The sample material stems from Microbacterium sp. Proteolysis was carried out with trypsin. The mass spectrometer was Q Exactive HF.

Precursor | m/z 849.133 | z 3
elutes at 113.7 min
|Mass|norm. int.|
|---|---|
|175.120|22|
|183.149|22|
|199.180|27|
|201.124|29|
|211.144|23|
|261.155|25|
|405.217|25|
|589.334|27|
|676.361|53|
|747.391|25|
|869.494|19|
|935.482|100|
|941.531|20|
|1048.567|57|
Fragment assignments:
261.16	y3
589.33	y6
676.36	y7
747.39	y8
935.48	y10
1048.57	y11
405.22	b4
183.15	internal-PL-CO
201.12	internal-IS
211.14	internal-PL
Matches:
1. VSFAVGIADLGGSPLIISTASSQLGGK: 0.90
PTMs: none
Intensity explained: 81%
Bonds covered: 7 of 26
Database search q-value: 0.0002
Protein match: Ornithine carbamoyltransferase (argF, A0ACD4B9J5)
Position in protein: 55-81
Neutral mass: 2544.377 Da
Order not shown by the fragments: V1-A4, V5-I16, S18-T19, S22-L24, G25-K27